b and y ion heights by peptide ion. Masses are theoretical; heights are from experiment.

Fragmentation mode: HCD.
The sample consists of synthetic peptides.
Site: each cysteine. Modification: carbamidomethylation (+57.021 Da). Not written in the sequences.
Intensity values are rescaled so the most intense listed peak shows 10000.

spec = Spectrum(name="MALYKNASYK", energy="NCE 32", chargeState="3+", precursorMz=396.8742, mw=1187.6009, mz_array=[147.11, 203.08, 304.17, 310.18, 316.17, 355.70, 361.19, 397.21, 437.23, 468.25, 479.23, 493.77, 582.29, 710.38, 873.45, 986.53], intensity_array=[7998, 4199, 100, 4099, 1000, 2000, 1500, 5200, 5298, 3999, 200, 2200, 10000, 8501, 7500, 200], assignment=["y1", "b2", "b5++", "y2", "b3", "y6++", "b6++", "y3", "y7++", "y4", "b4", "y8++", "y5", "y6", "y7", "y8"])

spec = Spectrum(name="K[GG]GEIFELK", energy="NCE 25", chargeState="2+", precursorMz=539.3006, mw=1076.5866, mz_array=[147.11, 260.20, 300.17, 389.24, 409.71, 429.21, 536.31, 542.29, 649.39, 689.36, 778.43, 818.40, 835.46, 931.49], intensity_array=[5298, 10000, 1700, 2400, 300, 2800, 5400, 3701, 2800, 1899, 3000, 6699, 4299, 3799], assignment=["y1", "y2", "b2", "y3", "b6++", "b3", "y4", "b4", "y5", "b5", "y6", "b6", "y7", "b7"])

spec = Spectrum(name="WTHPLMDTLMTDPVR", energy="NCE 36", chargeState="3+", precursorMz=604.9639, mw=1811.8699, mz_array=[175.12, 186.12, 274.19, 371.24, 425.19, 486.27, 587.31, 635.33, 718.36, 766.37, 831.44, 881.40, 982.45, 1095.53], intensity_array=[2100, 100, 100, 10000, 1500, 1100, 3899, 400, 3899, 400, 500, 700, 900, 300], assignment=["y1", "y3++", "y2", "y3", "b3", "y4", "y5", "b5", "y6", "b6", "y7", "b7", "b8", "b9"])

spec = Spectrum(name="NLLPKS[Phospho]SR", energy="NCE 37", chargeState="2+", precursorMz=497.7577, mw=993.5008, mz_array=[175.12, 228.13, 262.15, 279.13, 327.65, 341.22, 384.19, 429.15, 654.30, 767.38], intensity_array=[1200, 10000, 3201, 100, 2500, 3701, 400, 400, 2000, 300], assignment=["y1", "b2", "y2", "y4++", "y5++", "b3", "y6++", "y3", "y5", "y6"])